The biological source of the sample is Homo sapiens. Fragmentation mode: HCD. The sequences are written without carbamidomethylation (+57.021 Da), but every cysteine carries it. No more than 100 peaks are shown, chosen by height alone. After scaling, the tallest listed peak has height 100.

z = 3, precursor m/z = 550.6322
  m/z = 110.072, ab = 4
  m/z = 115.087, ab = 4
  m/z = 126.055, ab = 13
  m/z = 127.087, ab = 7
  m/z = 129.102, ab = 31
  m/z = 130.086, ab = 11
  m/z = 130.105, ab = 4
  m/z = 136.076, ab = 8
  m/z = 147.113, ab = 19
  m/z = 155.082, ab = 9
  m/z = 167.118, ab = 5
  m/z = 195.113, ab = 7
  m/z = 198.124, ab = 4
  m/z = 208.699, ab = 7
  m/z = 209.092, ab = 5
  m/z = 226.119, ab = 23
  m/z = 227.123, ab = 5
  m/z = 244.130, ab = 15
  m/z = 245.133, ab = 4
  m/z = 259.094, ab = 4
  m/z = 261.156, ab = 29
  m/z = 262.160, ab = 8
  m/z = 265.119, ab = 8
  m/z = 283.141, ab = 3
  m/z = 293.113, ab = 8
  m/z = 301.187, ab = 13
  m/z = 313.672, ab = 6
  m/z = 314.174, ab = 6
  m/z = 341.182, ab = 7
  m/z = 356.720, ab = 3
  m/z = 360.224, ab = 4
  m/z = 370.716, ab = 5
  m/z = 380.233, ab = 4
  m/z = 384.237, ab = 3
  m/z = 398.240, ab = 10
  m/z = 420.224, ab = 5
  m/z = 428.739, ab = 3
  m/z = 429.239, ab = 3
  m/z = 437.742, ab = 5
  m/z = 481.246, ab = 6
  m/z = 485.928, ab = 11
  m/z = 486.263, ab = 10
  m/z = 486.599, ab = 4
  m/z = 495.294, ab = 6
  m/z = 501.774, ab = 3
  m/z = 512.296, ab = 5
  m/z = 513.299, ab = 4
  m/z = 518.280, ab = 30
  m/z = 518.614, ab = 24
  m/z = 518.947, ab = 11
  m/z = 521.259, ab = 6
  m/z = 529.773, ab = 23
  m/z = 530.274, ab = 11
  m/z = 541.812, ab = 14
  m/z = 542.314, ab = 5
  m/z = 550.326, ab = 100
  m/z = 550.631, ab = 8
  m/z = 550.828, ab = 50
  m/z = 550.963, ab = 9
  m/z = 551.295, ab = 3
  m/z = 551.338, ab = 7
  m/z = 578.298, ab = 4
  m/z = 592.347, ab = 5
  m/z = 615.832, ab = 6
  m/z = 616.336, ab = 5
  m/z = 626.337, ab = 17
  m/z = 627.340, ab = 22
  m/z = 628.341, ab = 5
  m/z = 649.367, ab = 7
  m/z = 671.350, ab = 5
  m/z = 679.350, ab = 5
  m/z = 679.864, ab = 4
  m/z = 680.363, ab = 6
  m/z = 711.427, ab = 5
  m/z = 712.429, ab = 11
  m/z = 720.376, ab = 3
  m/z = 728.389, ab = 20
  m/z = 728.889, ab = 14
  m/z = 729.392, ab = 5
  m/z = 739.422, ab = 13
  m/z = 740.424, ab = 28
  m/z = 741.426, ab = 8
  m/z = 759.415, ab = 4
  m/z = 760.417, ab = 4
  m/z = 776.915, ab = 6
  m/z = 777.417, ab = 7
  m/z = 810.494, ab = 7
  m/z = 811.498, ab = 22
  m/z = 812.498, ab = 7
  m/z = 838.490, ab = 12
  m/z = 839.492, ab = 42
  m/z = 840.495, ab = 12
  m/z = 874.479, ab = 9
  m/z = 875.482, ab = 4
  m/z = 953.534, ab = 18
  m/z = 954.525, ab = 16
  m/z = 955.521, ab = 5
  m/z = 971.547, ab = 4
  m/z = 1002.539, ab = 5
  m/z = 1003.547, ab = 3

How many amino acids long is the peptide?
Peptide length = 17 residues.

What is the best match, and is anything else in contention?
  PPPQGGNKPQGPPPPGK (secure)

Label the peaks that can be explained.
147.11: y1, 301.19: y3, 398.24: y4, 495.29: y5, 592.35: y6, 649.37: y7, 874.48: y9, 437.74: y9++, 615.83: y13++, 679.86: y14++, 728.39: y15++, 485.93: y15+++, 776.92: y16++, 518.28: y16+++, 195.11: b2, 420.22: b4, 529.77: b11++, 578.30: b12++, 129.10: y1-H2O, 130.09: y1-NH3, 380.23: y4-H2O, 671.35: y14-NH3++, 521.26: b11-NH3++, 167.12: a2, 550.63: prec+++, 283.14: internal PQG, 130.11: y1-H2O 13C, 486.26: y15+++ 13C, 486.60: y15+++ 13C2, 518.61: y16+++ 13C, 518.95: y16+++ 13C2, 530.27: b11++ 13C, 550.96: prec+++ 13C, 551.30: prec+++ 13C2, 616.34: y13++ 13C, 680.36: y14++ 13C, 728.89: y15++ 13C, 729.39: y15++ 13C2, 777.42: y16++ 13C, 875.48: y9 13C